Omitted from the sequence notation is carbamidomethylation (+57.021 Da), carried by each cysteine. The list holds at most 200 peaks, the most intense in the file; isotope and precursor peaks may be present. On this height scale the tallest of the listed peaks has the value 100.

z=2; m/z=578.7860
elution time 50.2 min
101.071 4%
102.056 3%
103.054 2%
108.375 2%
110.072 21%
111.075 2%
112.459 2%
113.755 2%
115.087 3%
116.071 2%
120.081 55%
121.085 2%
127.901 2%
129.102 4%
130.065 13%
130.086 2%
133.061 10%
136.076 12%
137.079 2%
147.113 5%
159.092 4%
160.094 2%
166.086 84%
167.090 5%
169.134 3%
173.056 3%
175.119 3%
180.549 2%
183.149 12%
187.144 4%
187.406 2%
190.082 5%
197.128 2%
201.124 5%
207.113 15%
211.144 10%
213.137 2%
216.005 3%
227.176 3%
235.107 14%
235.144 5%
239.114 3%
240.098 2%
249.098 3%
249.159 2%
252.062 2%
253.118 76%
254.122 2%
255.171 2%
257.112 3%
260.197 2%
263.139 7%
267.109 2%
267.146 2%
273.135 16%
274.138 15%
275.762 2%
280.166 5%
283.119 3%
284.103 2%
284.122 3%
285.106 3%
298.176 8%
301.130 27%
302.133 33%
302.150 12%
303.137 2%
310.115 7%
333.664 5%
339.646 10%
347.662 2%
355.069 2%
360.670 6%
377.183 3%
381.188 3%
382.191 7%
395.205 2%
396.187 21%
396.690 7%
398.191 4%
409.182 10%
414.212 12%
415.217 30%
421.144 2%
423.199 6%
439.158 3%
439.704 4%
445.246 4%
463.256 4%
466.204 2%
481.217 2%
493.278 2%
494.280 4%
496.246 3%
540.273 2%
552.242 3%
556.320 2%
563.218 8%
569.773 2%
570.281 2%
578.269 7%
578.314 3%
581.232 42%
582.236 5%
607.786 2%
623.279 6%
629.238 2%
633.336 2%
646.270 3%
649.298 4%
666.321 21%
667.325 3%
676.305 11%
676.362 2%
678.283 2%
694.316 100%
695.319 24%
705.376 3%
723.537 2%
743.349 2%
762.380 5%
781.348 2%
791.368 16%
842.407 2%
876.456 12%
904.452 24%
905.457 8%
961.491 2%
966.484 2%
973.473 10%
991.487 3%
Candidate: AAEHGDLPLSF, probability 99%
Mods: none; Formula: C52H77N13O17; Monoisotopic mass: 1155.5560 Da; Error: +1.2 ppm; Bond coverage: 7 of 10; Protein's organism: Mycobacterium tuberculosis
Peaks accounted for:
imm(E)	102.056
imm(H)	110.072
imm(H) isotope	111.075
a2	115.087
imm(F)	120.081
imm(F) isotope	121.085
y1	166.086
y1 isotope	167.090
internal GD	173.056
internal LP-CO	183.149
internal LS	201.124
internal LP	211.144
y2-H2O	235.107
internal EH-CO	239.114
internal EH-H2O	249.098
y2	253.118
y2 isotope	254.122
internal EH	267.109
internal PLS-H2O	280.166
internal PLS	298.176
internal HGD	310.115
b7(2+)	347.662
a4	381.188
b8(2+)	396.187
b8(2+) isotope	396.690
b4	409.182
internal HGDL	423.199
internal EHGD	439.158
y4-H2O	445.246
y4	463.256
b5	466.204
b10(2+)	496.246
b6-H2O	563.218
b6	581.232
b6 isotope	582.236
a7	666.321
a7 isotope	667.325
b7-H2O	676.305
b7	694.316
b7 isotope	695.319
b8	791.368
a9	876.456
b9	904.452
b9 isotope	905.457
b10-H2O	973.473
b10	991.487

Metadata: Species in the dataset: Homo sapiens and Mycobacterium tuberculosis H37Rv. Conditions of this sample: material: exhaled breath condensate; extract: total protein, trypsin digest. Protein cleavage by trypsin. The mass spectrometer was Q Exactive HF-X.